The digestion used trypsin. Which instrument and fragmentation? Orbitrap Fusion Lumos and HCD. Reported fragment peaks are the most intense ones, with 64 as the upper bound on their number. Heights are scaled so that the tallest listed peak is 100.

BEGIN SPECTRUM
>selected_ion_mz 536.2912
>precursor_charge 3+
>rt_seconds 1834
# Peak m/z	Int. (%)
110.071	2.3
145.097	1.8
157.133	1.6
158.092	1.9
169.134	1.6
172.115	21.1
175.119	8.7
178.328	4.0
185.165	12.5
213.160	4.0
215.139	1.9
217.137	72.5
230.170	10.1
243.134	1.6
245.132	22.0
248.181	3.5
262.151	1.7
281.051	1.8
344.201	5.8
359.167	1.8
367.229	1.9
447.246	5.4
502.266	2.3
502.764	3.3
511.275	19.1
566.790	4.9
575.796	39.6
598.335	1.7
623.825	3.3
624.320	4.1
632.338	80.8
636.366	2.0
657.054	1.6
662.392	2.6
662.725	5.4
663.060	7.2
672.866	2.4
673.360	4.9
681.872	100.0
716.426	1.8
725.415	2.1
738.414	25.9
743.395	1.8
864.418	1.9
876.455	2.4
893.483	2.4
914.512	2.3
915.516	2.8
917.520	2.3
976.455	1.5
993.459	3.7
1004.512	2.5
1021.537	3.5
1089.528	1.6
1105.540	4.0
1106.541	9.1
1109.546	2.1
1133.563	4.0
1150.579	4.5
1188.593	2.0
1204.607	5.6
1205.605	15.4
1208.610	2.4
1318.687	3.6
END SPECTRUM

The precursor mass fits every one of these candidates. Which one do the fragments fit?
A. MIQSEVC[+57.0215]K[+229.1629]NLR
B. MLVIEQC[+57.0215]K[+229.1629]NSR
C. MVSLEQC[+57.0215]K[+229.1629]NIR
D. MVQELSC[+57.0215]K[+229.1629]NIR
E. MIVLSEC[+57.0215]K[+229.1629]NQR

It is B, MLVIEQC[+57.0215]K[+229.1629]NSR. A count of matched b and y ions gives 5 for A, 15 for B, 3 for C, 3 for D and 9 for E.

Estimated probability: 99%
Peak annotations: 158.092 is y1-NH3, 175.119 is y1, 185.165 is int. LV-CO, 213.160 is int. LV, 215.139 is int. IE-CO, 217.137 is a2, 230.170 is tag ion, 243.134 is int. IE, 245.132 is b2, 262.151 is y2, 344.201 is b3, 359.167 is y3-NH3, 367.229 is y4^2, 447.246 is y5^2, 502.266 is y6-H2O^2, 502.764 is y6-NH3^2, 511.275 is y6^2, 566.790 is y7-H2O^2, 575.796 is y7^2, 623.825 is y8-NH3^2, 632.338 is y8^2, 672.866 is y9-H2O^2, 673.360 is b9^2, 681.872 is y9^2, 716.426 is y4-NH3, 738.414 is y10^2, 876.455 is y5-NH3, 893.483 is y5, 1004.512 is y6-NH3, 1021.537 is y6, 1133.563 is y7-NH3, 1150.579 is y7